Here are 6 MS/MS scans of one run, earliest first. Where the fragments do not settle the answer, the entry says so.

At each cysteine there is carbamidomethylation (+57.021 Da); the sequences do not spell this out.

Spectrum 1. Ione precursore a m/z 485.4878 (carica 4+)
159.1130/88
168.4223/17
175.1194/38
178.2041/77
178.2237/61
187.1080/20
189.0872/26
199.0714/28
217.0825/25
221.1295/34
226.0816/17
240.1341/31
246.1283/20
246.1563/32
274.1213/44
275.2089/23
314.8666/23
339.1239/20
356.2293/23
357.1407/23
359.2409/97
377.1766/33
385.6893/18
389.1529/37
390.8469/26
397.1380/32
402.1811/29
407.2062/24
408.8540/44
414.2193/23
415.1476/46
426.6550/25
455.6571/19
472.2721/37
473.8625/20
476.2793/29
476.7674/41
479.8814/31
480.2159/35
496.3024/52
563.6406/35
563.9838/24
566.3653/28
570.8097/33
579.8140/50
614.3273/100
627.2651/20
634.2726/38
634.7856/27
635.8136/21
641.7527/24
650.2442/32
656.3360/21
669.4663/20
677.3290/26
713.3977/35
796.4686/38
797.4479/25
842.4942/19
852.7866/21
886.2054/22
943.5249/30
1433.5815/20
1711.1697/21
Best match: LCAGYSENTFTEYKKK [high]
What each peak is: 246.1283 -> a2 | 274.1213 -> b2 | 275.2089 -> y2 | 402.1811 -> b4 | 472.2721 -> y7^2 | 566.3653 -> y4 | 570.8097 -> y9-H2O^2 | 579.8140 -> y9^2 | 634.2726 -> b6-H2O | 635.8136 -> y10-NH3^2 | 796.4686 -> y6 | 943.5249 -> y7

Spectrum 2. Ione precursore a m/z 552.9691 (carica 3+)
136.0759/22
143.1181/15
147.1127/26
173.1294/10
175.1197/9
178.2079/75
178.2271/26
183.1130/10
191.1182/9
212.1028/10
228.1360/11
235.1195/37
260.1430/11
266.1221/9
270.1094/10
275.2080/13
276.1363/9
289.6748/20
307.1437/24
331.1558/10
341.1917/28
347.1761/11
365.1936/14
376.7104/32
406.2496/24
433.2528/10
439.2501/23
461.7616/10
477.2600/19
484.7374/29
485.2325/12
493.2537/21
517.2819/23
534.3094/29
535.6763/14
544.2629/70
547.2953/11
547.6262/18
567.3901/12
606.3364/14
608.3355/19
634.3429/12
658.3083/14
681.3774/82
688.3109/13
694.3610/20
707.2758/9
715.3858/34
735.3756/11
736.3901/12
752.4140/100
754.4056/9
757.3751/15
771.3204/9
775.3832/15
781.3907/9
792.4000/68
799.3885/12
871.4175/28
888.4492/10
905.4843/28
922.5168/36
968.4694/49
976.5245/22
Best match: LNHQLEGLAFQMKK [very high]
What each peak is: 147.1127 -> y1 | 228.1360 -> b2 | 260.1430 -> int MK | 275.2080 -> y2 | 276.1363 -> int FQ | 341.1917 -> y5^2 | 365.1936 -> b3 | 376.7104 -> y6^2 | 406.2496 -> y3 | 433.2528 -> y7^2 | 461.7616 -> y8^2 | 477.2600 -> y12^3 | 493.2537 -> b4 | 517.2819 -> y4-NH3 | 534.3094 -> y4 | 547.2953 -> p-NH3^3 | 547.6262 -> p-NH3^3 13C | 606.3364 -> b5 | 681.3774 -> y5 | 715.3858 -> y12^2 | 735.3756 -> b6 | 752.4140 -> y6 | 792.4000 -> b7 | 905.4843 -> b8 | 922.5168 -> y8 | 976.5245 -> b9
Probably mixed in: HPNVFGFCK, charge 2, m/z 553.27; its peaks: 235.1195 -> b2 | 307.1437 -> y2 | 757.3751 -> y6 | 799.3885 -> b7 | 871.4175 -> y7 | 968.4694 -> y8

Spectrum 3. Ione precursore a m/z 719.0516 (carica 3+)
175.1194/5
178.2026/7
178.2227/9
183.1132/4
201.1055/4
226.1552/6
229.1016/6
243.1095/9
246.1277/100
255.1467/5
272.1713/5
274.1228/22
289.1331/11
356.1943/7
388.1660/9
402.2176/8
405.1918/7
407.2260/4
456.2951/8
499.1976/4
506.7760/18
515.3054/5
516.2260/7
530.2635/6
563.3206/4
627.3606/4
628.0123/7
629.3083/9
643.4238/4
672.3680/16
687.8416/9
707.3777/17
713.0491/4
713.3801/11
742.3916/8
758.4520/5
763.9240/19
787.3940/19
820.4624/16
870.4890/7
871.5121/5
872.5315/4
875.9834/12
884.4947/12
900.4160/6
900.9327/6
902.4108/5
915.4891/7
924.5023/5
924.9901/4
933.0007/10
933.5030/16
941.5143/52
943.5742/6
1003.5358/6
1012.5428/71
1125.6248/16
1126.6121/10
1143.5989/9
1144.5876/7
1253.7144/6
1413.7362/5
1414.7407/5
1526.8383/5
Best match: TKDLGNLQAASWRLQNPSR [high]
What each peak is: 175.1194 -> y1 | 356.1943 -> int NLQ | 506.7760 -> b10^2 | 707.3777 -> y12^2 | 713.0491 -> p-H2O^3 | 713.3801 -> p-NH3^3 | 763.9240 -> y13^2 | 870.4890 -> y7 | 941.5143 -> b9 | 1012.5428 -> b10 | 1143.5989 -> y9 | 1413.7362 -> y12 | 1414.7407 -> y12 13C | 1526.8383 -> y13

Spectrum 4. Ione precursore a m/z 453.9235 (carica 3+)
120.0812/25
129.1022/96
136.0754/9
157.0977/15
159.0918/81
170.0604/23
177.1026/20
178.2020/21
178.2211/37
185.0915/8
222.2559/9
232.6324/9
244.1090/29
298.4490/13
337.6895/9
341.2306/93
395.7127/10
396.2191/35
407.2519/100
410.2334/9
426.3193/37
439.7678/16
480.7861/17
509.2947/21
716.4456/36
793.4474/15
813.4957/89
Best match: GVWGFPSVLRGGK [high]
What each peak is: 120.0812 -> immonium F | 129.1022 -> a2 | 157.0977 -> b2 | 159.0918 -> immonium W | 185.0915 -> int PS | 244.1090 -> int WG | 407.2519 -> y8^2 | 480.7861 -> y9^2 | 509.2947 -> y10^2 | 716.4456 -> y7 | 813.4957 -> y8

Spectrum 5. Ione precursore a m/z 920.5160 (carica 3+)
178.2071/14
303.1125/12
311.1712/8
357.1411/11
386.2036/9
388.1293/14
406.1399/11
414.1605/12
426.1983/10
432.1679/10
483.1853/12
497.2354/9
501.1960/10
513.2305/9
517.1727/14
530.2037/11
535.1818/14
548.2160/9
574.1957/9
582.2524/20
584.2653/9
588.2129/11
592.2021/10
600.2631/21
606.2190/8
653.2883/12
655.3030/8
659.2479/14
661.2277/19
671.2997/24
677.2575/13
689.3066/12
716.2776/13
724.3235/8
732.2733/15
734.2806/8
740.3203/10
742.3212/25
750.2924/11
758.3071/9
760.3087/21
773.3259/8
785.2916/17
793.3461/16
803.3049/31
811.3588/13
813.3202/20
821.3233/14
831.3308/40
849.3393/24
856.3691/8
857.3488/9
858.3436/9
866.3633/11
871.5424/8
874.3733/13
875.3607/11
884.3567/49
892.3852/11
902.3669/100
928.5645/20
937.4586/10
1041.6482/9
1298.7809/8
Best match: IYHSHIDAPKDIASGLIGPLIICKK [low]
What each peak is: 871.5424 -> y7 | 928.5645 -> y8 | 937.4586 -> b8 | 1041.6482 -> y9 | 1298.7809 -> y12

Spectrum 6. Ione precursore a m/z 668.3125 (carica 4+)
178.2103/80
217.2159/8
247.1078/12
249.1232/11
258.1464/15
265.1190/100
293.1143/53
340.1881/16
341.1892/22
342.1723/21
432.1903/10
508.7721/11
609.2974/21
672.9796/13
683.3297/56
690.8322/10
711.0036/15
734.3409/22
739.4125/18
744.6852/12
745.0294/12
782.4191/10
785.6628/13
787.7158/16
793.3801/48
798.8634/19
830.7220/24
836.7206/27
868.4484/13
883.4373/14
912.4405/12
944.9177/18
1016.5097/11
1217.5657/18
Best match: YEFTLKEYESYSDFEHNVIEK [high]
What each peak is: 249.1232 -> int FT | 258.1464 -> y2-H2O | 265.1190 -> a2 | 293.1143 -> b2 | 609.2974 -> y10^2 | 672.9796 -> y16^3 | 690.8322 -> y11^2 | 734.3409 -> y12^2 | 739.4125 -> y6 | 782.4191 -> b6 | 793.3801 -> y19^3 | 798.8634 -> y13^2 | 868.4484 -> y7 | 944.9177 -> y15^2 | 1217.5657 -> y10

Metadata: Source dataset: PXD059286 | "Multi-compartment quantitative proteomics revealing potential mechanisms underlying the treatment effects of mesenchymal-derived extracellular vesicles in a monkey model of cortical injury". Source organism: Macaca mulatta. Proteolysis: trypsin. Instrument and fragmentation method: Orbitrap Fusion Lumos, HCD.